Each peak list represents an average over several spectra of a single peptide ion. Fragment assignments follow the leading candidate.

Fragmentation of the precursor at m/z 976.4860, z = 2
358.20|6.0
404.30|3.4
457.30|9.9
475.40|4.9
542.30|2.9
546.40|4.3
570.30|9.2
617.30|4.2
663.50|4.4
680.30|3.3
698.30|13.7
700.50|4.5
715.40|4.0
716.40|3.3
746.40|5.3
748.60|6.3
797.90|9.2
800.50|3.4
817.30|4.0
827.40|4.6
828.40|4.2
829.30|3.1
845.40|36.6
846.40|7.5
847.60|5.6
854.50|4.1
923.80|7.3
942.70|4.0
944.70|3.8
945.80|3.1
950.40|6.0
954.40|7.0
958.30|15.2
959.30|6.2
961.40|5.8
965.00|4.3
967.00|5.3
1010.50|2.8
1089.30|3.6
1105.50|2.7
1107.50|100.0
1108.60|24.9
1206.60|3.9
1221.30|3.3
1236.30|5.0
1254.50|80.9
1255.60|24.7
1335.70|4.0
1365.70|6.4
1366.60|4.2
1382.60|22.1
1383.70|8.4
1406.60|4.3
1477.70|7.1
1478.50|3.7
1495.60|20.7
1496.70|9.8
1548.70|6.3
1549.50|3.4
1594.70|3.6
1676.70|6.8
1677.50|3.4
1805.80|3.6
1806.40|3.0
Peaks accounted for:
- y3 +QEK, 404.30
- y6 +AAA, 617.30
- y7 +E, 746.40
- y9 +YT, 1010.50
- y10 +P, 1107.50
- y11 +F, 1254.50
- y12 +Q, 1382.60
- y13 +L, 1495.60
- y14 +V, 1594.70
- y14++, 797.90
- y15++ +I, 854.50
- b3 +DEI, 358.20
- b4 +V, 457.30
- b5 +L, 570.30
- b6 +Q, 698.30
- b7 +F, 845.40
- b9 +PY, 1105.50
- b10 +T, 1206.60
- b11 +E, 1335.70
- b12 +A, 1406.60
- b14 +AA, 1548.70
- b15 +Q, 1676.70
- b16 +E, 1805.80
- b6-H2O, 680.30
- b7-H2O, 827.40
- a5, 542.30
- b7 M+1, 846.40
- y10 M+1, 1108.60
- y11 M+1, 1255.60
- y12 M+1, 1383.70
- y13 M+1, 1496.70
- b14 M+1, 1549.50
- b15 M+1, 1677.50
Proposed peptide: DEIVLQFPYTEAAAQEK - 99%
Mods: none
Elemental formula: C88H134N20O30
Theoretical neutral mass: 1950.9575 Da
Matched intensity: 74%
Protein's organism: Schizosaccharomyces pombe
Stretches of unproven order: D1-E2

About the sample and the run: Biological source: Schizosaccharomyces pombe. Note that fragmentation was by CID. MS2 resolution: low (0.5 m/z tolerance).